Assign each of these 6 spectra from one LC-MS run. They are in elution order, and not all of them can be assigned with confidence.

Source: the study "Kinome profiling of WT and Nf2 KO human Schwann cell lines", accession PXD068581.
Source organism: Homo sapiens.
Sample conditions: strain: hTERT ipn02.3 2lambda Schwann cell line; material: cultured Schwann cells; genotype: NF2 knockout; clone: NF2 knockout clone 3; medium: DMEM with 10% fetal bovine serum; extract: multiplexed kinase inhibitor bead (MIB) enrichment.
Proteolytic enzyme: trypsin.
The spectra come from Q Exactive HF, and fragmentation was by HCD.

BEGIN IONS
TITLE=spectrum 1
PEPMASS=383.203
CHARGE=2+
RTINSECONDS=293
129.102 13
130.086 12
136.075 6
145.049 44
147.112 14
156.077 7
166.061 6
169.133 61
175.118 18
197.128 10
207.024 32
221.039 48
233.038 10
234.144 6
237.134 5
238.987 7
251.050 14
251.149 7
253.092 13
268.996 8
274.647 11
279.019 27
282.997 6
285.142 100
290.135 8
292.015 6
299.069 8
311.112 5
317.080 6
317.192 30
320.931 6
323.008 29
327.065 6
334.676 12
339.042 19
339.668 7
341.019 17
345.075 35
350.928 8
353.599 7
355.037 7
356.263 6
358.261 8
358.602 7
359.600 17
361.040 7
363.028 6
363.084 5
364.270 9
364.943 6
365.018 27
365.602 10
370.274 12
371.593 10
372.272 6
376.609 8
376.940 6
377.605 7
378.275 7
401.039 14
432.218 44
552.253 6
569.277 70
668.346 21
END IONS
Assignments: 175.12 (y1 +R), 317.19 (y3 +AA), 432.22 (y4 +D), 569.28 (y5 +H), 285.14 (y5 2+), 668.35 (y6 +V), 334.68 (y6 2+), 197.13 (b2 +PV), 552.25 (y5-NH3), 169.13 (a2)
First choice: PVHDAAR
Estimated confidence: high

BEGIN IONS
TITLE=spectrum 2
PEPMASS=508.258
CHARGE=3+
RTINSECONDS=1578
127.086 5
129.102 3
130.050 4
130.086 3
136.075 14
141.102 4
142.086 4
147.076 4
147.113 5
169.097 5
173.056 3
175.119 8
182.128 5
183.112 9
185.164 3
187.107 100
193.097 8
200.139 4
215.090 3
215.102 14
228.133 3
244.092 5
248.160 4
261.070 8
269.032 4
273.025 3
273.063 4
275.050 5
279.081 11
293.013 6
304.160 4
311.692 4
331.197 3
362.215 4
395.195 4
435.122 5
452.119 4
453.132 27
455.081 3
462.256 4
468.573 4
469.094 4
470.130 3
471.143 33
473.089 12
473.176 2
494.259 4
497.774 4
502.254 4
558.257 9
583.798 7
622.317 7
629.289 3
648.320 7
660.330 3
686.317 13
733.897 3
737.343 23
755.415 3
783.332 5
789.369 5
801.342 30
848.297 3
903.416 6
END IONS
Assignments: 175.12 (y1 +R), 311.69 (y5 2+), 362.22 (y6 2+ +T), 462.26 (y8 2+ +AE), 497.77 (y9 2+ +A), 583.80 (y11 2+ +GD), 648.32 (y12 2+ +E), 228.13 (b2 +QV), 200.14 (a2), 502.25 (precursor-H2O 3+)
First choice: QVEGDAAETPPRPR
Estimated confidence: fairly high

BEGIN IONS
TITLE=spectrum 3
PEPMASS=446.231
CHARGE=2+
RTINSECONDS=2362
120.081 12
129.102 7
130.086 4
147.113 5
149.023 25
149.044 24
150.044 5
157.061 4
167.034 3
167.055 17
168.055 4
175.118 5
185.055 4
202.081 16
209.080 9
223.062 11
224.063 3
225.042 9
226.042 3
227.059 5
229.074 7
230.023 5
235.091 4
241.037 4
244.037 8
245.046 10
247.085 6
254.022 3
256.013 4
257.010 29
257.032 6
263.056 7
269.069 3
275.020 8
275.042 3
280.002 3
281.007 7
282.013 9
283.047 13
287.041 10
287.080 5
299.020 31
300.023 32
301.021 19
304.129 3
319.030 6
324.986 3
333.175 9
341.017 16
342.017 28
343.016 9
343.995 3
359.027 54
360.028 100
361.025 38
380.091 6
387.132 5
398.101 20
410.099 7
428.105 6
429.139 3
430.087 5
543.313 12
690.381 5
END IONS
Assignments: 147.11 (y1 +K), 333.18 (y3 +GE), 543.31 (y5 +PI), 690.38 (y6 +F), 202.08 (b2 +SN), 129.10 (y1-H2O), 130.09 (y1-NH3), 185.06 (b2-NH3), 120.08 (F immonium)
First choice: SNFPIGEK
Estimated confidence: low

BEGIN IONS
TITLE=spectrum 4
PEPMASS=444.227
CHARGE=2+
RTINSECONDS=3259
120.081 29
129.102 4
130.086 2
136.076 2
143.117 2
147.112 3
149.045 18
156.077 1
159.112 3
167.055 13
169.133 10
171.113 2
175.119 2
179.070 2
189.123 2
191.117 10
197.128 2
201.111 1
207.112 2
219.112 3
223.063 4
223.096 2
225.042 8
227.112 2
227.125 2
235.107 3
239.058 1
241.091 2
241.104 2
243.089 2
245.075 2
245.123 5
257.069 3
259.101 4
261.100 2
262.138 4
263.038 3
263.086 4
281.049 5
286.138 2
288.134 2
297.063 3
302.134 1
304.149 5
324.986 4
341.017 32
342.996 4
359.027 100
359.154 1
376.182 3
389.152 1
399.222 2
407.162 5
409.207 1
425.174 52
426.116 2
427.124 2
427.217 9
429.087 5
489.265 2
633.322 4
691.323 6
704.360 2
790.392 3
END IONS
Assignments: 147.11 (y1 +K), 262.14 (y2 +D), 376.18 (y3 +N), 489.27 (y4 +I), 691.32 (y6 +SD), 790.39 (y7 +V), 197.13 (b2 +PV), 129.10 (y1-H2O), 130.09 (y1-NH3), 359.15 (y3-NH3), 169.13 (a2)
First choice: PVSDINDK
Estimated confidence: fairly high

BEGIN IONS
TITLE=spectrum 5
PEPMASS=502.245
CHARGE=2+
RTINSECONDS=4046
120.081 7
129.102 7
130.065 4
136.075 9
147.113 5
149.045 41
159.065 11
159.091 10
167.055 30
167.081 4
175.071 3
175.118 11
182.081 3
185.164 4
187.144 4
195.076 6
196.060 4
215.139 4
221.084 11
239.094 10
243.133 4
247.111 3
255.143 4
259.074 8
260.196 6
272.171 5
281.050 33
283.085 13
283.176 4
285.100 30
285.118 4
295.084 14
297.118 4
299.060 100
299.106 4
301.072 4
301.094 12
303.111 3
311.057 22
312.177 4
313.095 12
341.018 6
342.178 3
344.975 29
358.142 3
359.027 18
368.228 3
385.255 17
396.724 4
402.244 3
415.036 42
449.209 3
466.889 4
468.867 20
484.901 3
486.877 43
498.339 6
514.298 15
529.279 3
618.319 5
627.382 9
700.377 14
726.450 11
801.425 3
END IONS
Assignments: 175.12 (y1 +R), 272.17 (y2 +P), 385.26 (y3 +L), 514.30 (y4 +E), 700.38 (y5 +W), 801.43 (y6 +T), 255.14 (y2-NH3), 368.23 (y3-NH3), 342.18 (y5-NH3 2+), 175.07 (a2), 159.09 (W immonium)
First choice: DSTWELPR
Estimated confidence: fairly high

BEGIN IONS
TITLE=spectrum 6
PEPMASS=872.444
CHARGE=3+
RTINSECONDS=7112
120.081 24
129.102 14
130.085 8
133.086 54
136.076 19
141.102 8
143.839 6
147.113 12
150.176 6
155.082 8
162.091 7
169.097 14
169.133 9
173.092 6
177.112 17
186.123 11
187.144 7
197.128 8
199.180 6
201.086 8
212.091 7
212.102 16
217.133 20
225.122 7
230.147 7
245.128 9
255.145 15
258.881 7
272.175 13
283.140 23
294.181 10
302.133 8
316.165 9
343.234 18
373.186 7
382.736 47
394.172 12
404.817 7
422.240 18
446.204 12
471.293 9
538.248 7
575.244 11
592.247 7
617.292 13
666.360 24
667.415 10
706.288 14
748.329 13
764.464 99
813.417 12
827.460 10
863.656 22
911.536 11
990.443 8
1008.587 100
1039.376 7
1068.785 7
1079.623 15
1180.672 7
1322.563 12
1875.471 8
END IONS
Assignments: 147.11 (y1 +K), 343.23 (y3 +PV), 471.29 (y5 +GA), 667.42 (y7 +PV), 764.46 (y8 +P), 382.74 (y8 2+), 911.54 (y9 +F), 1008.59 (y10 +P), 1079.62 (y11 +A), 1180.67 (y12 +T), 212.10 (b3 +GGP), 283.14 (b4 +A), 446.20 (b5 +Y), 575.24 (b6 +E), 706.29 (b7 +M), 1322.56 (b13), 129.10 (y1-H2O), 130.09 (y1-NH3), 255.15 (a4), 141.10 (internal PA-CO), 155.08 (internal GP), 169.10 (internal PA), 169.13 (internal PV-CO), 173.09 (internal TA), 197.13 (internal PV), 201.09 (internal AE), 217.13 (internal PF-CO), 245.13 (internal PF), 294.18 (internal PPV), 302.13 (internal TAE), 316.17 (internal PAF), 422.24 (internal PPVGA), 592.25 (internal PAYEM), 617.29 (internal PAFTAE), 120.08 (F immonium), 136.08 (Y immonium)
First choice: GGPAYEMPAFTAELTAPFPPVGAPVK
Estimated confidence: high